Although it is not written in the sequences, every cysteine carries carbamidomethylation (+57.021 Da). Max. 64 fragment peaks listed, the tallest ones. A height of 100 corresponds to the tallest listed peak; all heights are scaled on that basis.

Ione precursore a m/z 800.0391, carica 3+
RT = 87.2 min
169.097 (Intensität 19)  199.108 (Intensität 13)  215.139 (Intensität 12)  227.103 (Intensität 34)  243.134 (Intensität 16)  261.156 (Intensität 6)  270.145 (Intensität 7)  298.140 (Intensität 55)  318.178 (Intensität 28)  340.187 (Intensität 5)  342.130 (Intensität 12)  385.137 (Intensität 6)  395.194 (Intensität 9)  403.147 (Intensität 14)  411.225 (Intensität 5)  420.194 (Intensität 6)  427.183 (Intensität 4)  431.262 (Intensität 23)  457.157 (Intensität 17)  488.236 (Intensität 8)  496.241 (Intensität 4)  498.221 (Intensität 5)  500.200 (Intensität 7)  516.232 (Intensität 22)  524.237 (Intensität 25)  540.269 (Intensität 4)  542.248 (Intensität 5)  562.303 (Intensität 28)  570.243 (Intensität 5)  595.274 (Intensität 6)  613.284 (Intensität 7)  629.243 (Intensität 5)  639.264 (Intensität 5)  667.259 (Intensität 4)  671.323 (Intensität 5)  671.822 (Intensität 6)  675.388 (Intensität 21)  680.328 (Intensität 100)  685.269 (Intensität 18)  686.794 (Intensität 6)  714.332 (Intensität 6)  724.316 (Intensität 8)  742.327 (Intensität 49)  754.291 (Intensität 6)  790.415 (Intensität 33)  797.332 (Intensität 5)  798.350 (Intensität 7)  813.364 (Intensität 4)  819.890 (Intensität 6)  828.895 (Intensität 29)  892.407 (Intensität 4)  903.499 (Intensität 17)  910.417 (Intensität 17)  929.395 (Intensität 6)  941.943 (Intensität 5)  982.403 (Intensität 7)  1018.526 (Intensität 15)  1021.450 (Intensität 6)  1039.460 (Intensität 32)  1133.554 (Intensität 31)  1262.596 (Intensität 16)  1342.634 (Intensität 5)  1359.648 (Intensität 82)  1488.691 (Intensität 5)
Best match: IESDAPEPAEPEDDLDIMLGNK (prob. 99%)
Modified residues: none; Formula: C101H160N24O41S; Calculated mass: 2397.0894 Da; Precursor mass error: +2.5 ppm; Cleavages seen: 16 of 21; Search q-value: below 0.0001; Source protein: Eukaryotic translation initiation factor 2 subunit 2 (Eif2s2, A0A8C2QCM5); Protein positions: 105-126; Taxon: Cricetulus griseus; Neutral mass: 2397.095 Da
Ions assigned: 261.156: y2, 318.178: y3, 431.262: y4, 562.303: y5, 675.388: y6, 790.415: y7, 903.499: y8, 1018.526: y9, 1133.554: y10, 1262.596: y11, 1359.648: y12, 680.328: y12^2, 1488.691: y13, 828.895: y15^2, 941.943: y17^2, 243.134: b2, 516.232: b5, 613.284: b6, 742.327: b7, 910.417: b9, 1039.460: b10, 1342.634: y12-NH3, 671.323: y12-H2O^2, 819.890: y15-H2O^2, 427.183: b4-H2O, 498.221: b5-H2O, 595.274: b6-H2O, 724.316: b7-H2O, 892.407: b9-H2O, 1021.450: b10-H2O, 215.139: a2, 488.236: a5, 714.332: a7, 169.097: int(AP), 199.108: int(PE-CO), 227.103: int(PE), 298.140: int(APE), 342.130: int(PED), 395.194: int(APEP), 403.147: int(ESDA), 457.157: int(PEDD), 524.237: int(PEPAE), 570.243: int(PEDDL), 639.264: int(PAEPED), 685.269: int(PEDDLD), 671.822: y12-H2O^2+i

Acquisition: Sample origin: Cricetulus griseus. Recorded for this sample: strain: CHO-K1GS (non-antibody producing); material: cell pellet; medium: CD FortiCHO with 4 mM L-glutamine; treatment: cycloheximide before harvest; dose: 100 µg/ml for 5 min; time: 96 h (exponential phase). The proteins had been digested by trypsin. The mass spectrometer used was Orbitrap Eclipse, with HCD as the fragmentation method.